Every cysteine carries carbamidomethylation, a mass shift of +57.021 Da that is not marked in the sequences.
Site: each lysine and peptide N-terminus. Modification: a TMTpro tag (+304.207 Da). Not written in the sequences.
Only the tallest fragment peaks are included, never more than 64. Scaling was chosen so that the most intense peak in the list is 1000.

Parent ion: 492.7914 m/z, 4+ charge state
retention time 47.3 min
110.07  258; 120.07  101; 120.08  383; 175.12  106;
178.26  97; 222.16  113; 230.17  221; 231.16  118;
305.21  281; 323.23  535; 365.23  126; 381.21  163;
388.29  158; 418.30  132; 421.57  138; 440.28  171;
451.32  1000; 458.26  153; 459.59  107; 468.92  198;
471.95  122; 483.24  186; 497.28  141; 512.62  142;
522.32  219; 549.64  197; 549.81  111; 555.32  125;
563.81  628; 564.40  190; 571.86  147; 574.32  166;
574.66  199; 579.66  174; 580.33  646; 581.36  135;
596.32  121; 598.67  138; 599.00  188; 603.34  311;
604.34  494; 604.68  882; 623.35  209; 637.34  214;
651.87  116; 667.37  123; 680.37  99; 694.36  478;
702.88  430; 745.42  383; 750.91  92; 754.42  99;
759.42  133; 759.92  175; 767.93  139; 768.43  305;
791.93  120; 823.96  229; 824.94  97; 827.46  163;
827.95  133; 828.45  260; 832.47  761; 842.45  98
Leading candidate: RWERPNFNIK [90%]
Error: +0.7 ppm; Intensity explained: 33%; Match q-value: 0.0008; Protein: Large ribosomal subunit protein bL19m (Mrpl19, Q9D338); Organism: Mus musculus
Annotation: 120.08 -> imm. F, 231.16 -> b1^2, 305.21 -> tag ion, 451.32 -> y1, 458.26 -> b4-NH3^2, 468.92 -> b8^3, 563.81 -> b6-NH3^2, 564.40 -> y2, 637.34 -> b7-NH3^2, 694.36 -> b8-NH3^2, 702.88 -> b8^2, 745.42 -> y9-H2O^2, 750.91 -> b9-NH3^2, 754.42 -> y9^2, 759.42 -> b9^2, 759.92 -> b9^2 M+1

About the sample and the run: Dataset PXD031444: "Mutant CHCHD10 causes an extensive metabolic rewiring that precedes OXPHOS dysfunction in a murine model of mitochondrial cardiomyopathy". Origin (species): Mus musculus. Conditions of this sample: material: heart. The protein sample was treated with trypsin for digestion. Instrument = Orbitrap Fusion Lumos; fragmentation = HCD.